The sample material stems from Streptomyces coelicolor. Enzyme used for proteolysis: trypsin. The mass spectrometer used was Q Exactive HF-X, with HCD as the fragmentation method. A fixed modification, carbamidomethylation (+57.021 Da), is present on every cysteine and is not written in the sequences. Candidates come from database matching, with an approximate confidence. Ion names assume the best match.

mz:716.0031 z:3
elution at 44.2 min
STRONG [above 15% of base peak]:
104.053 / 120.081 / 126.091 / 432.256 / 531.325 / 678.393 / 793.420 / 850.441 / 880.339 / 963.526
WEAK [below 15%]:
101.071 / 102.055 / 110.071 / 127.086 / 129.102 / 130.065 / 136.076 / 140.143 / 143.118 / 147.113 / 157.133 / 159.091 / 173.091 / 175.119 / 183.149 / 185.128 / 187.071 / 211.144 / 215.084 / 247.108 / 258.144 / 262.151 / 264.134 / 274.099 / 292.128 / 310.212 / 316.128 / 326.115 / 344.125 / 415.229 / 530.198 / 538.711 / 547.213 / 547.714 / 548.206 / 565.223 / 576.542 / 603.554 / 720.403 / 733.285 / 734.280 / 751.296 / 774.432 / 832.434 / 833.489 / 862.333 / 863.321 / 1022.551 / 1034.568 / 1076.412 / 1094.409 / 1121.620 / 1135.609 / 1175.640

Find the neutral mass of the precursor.
2144.987 Da, from (m/z − 1.00728) × 3.

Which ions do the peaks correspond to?
175.119  y1 +R
262.151  y2 +S
432.256  y3 +K[+42.0106]
531.325  y4 +V
678.393  y5 +F
793.420  y6 +D
850.441  y7 +G
963.526  y8 +I
1034.568  y9 +A
1135.609  y10 +T
292.128  b2 +QY
565.223  b5 +SGE
880.339  b7 +WE
415.229  y3-17
832.434  y7-18
547.213  b5-18
734.280  b6-17
862.333  b7-18
863.321  b7-17
101.071  a1
264.134  a2
157.133  int(AI-28)
173.091  int(TA)
185.128  int(AI)
187.071  int(GE)
258.144  int(K[+42.0106]S)
316.128  int(EW)
102.055  E immonium
104.053  M immonium
120.081  F immonium
126.091  K(ac)-17 immonium
136.076  Y immonium
143.118  K(ac) immonium
159.091  W immonium

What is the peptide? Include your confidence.
#1 QYSGEWEMTAIGDFVK[+42.0106]SR (secure)

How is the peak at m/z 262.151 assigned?
At m/z 262.151: y2, corresponding to the last 2 residues (SR), charge 1+.

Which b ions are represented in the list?
b2, b5 and b7.

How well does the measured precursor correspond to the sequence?
+1.8 ppm, based on a calculated m/z of 716.0018.

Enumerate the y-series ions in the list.
y1, y2, y3, y4, y5, y6, y7, y8, y9 and y10.